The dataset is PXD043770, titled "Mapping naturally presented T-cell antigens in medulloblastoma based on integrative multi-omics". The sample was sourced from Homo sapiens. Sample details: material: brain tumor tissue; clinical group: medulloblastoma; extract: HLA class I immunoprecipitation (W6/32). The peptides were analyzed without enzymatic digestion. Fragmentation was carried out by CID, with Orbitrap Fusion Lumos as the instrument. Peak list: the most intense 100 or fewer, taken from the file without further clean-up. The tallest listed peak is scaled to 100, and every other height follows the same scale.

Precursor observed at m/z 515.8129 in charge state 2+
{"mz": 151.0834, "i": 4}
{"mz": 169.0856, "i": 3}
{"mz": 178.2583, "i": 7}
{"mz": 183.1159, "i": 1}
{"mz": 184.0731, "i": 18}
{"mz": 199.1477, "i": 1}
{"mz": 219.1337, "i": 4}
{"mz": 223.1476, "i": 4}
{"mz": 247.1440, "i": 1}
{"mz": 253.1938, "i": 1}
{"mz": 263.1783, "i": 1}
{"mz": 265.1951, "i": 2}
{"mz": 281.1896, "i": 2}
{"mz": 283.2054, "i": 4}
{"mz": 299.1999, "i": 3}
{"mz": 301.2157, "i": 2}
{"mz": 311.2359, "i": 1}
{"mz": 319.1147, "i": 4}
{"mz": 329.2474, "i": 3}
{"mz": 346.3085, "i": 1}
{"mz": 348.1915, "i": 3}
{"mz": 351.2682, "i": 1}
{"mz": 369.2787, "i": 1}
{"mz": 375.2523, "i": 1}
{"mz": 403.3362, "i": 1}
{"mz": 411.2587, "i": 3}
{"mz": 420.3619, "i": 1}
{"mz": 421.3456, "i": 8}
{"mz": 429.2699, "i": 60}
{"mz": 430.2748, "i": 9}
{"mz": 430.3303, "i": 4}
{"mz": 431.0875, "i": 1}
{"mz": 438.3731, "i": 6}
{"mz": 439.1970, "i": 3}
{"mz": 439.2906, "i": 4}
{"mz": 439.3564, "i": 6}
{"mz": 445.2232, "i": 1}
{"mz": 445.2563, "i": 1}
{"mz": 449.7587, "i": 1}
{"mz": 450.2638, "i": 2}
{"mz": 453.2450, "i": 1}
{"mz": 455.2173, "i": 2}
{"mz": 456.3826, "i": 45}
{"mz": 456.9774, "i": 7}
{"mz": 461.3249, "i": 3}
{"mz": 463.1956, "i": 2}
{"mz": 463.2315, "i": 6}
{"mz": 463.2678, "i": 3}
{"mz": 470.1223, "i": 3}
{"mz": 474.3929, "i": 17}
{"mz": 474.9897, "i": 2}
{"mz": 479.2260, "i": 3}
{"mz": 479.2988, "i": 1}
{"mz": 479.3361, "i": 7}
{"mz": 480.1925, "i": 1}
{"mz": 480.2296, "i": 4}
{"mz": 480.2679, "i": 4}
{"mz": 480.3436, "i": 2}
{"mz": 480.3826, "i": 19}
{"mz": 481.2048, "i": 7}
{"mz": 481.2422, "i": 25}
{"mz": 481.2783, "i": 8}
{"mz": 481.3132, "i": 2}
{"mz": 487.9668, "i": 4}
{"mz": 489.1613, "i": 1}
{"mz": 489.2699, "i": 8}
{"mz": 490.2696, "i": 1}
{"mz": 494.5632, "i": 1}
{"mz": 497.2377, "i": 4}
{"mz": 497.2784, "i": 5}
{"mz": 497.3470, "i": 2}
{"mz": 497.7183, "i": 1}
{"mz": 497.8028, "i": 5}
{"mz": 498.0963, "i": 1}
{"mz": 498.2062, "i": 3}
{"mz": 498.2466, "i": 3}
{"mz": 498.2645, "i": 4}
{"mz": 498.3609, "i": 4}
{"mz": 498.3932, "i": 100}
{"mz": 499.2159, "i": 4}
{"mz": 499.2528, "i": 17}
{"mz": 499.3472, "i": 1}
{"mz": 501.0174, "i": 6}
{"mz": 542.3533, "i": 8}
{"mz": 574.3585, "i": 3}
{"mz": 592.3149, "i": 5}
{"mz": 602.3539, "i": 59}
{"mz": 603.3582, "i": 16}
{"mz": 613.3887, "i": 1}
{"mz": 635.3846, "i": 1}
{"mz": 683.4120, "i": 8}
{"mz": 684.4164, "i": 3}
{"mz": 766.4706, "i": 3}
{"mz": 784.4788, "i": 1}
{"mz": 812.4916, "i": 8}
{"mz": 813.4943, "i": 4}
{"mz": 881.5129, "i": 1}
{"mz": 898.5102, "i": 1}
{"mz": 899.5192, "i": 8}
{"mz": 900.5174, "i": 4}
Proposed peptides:
* VFIELPLSI, probability 0.99
Precursor mass error: +0.2 ppm
Share of listed intensity explained: 30%
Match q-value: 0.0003
Protein match: Integrin alpha-7 (ITGA7, Q13683)
Precursor neutral mass: 1029.611 Da
Order not fixed by the main ion series: V1-F2, I3-E4, P6-L7
Fragment ions: y2 at 219.13, b2 at 247.14, y4-H2O at 411.26, y4 at 429.27, y4 iso1 at 430.27, b4 at 489.27, b4 iso1 at 490.27, y5 at 542.35, a5 at 574.36, b5 at 602.35, b5 iso1 at 603.36, y7-H2O at 766.47, y7 at 784.48, b7 at 812.49, b7 iso1 at 813.49, b8-H2O at 881.51, b8 at 899.52, b8 iso1 at 900.52